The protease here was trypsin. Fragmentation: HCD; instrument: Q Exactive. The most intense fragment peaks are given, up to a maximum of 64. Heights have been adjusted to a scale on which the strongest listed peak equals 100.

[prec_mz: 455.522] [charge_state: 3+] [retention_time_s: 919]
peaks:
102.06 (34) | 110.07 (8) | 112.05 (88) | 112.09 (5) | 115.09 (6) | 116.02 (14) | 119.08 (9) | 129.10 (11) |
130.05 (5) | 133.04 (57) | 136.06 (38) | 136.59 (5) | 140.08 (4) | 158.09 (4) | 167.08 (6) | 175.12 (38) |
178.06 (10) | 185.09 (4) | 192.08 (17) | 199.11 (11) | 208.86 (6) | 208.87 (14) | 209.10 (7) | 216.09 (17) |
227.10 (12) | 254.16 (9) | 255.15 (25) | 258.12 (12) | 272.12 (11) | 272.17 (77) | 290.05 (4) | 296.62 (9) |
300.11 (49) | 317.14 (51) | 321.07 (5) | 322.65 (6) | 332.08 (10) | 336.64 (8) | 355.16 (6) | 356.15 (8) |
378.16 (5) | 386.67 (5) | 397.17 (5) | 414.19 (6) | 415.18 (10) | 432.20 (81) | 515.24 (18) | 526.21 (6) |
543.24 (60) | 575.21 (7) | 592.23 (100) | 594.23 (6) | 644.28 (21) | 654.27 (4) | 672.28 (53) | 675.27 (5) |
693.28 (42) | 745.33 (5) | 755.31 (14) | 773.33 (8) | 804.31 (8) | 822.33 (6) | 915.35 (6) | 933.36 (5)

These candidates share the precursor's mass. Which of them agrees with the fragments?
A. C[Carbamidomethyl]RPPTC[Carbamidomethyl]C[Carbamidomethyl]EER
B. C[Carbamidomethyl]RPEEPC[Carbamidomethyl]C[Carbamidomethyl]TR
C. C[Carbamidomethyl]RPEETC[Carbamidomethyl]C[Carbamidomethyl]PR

C[Carbamidomethyl]RPEETC[Carbamidomethyl]C[Carbamidomethyl]PR, option C. Ion matches (b and y): 3 for A, 9 for B and 16 for C.

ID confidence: very strong, 99%
Assignments:
  175.12 y1+
  272.17 y2+
  136.59 y2++
  432.20 y3+
  592.23 y4+
  296.62 y4++
  693.28 y5+
  822.33 y6+
  317.14 b2+
  414.19 b3+
  543.24 b4+
  272.12 b4++
  672.28 b5+
  336.64 b5++
  773.33 b6+
  933.36 b7+
  158.09 y1-NH3+
  254.16 y2-H2O+
  255.15 y2-NH3+
  415.18 y3-NH3+
  575.21 y4-NH3+
  675.27 y5-H2O+
  804.31 y6-H2O+
  300.11 b2-NH3+
  397.17 b3-NH3+
  526.21 b4-NH3+
  654.27 b5-H2O+
  755.31 b6-H2O+
  378.16 b6-H2O++
  915.35 b7-H2O+
  133.04 a1+
  515.24 a4+
  644.28 a5+
  745.33 a6+
  199.11 internal-PE-CO
  227.10 internal-PE
  321.07 internal-C[Carbamidomethyl]C[Carbamidomethyl]
  356.15 internal-PEE
  102.06 immonium E
  112.09 immonium R-NH3